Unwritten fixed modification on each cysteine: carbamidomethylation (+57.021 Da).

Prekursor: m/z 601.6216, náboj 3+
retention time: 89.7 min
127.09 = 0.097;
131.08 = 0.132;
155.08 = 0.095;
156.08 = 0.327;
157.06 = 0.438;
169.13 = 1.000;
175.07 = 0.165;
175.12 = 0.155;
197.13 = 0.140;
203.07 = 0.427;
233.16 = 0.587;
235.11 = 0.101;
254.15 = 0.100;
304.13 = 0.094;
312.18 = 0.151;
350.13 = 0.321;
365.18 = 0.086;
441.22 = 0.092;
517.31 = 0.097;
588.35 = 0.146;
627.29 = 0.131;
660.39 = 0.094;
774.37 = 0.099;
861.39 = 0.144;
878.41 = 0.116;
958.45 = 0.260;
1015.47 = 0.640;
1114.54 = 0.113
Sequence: SDFLEPVGPSFWERH (high)
Modifications: none | Molecular formula: C84H115N21O24 | Monoisotopic mass: 1801.8424 Da | Share of listed intensity explained: 69% | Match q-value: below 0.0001 | Observed mass: 1801.843 Da | Order not fixed by the main ion series: S1-D2, L4-P6
Assignments: 127.09 is internal GP-CO; 155.08 is internal GP; 156.08 is y1; 169.13 is internal PV-CO; 175.07 is a2; 197.13 is internal PV; 203.07 is b2; 235.11 is internal SF; 254.15 is internal PVG; 312.18 is y2; 350.13 is b3; 441.22 is y3; 627.29 is y4; 774.37 is y5; 861.39 is y6; 958.45 is y7; 1015.47 is y8; 1114.54 is y9

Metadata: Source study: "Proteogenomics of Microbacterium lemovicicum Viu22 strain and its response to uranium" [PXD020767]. Sample from Microbacterium sp. LEw-1055. Conditions of this sample: strain: Viu22. Digested with trypsin. Acquisition was done on Q Exactive HF.